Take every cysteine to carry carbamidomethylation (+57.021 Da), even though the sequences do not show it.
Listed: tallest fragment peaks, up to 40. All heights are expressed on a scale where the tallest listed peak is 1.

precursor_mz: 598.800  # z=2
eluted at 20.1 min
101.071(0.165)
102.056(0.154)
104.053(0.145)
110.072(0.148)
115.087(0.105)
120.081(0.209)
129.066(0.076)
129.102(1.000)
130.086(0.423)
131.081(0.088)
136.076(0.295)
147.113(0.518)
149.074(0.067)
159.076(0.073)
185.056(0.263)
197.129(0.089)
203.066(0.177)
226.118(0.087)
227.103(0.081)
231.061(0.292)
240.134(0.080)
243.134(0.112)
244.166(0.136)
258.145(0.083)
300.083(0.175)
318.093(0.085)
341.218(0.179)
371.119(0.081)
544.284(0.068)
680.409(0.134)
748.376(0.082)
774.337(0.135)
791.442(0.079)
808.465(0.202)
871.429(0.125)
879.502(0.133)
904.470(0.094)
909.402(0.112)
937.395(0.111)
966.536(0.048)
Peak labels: 101.071: imm Q; 129.102: y1-H2O; 130.086: y1-NH3; 131.081: int SA-CO; 136.076: imm Y; 147.113: y1; 159.076: int SA; 203.066: a2; 231.061: b2; 300.083: b3-H2O; 318.093: b3; 371.119: b4-H2O; 680.409: y5; 774.337: b7; 791.442: y6-NH3; 808.465: y6; 879.502: y7; 909.402: a8; 937.395: b8; 966.536: y8
Leading candidate: DDSAQTRYIK, 0.99
Chemical formula: C50H81N15O19
Matched intensity: 64%
Backbone bonds with an ion: 7 of 9
Protein match: E3 ubiquitin-protein ligase RING2 (Rnf2, Q9CQJ4)
Location: 240-249
Taxon: Mus musculus
Precursor neutral mass: 1195.585 Da

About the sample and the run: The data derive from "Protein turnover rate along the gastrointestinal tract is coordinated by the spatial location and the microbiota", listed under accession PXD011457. Sample organism: Mus musculus. Sample details: fraction: SAX fraction pH 11. The digestion used trypsin. The method of fragmentation was HCD.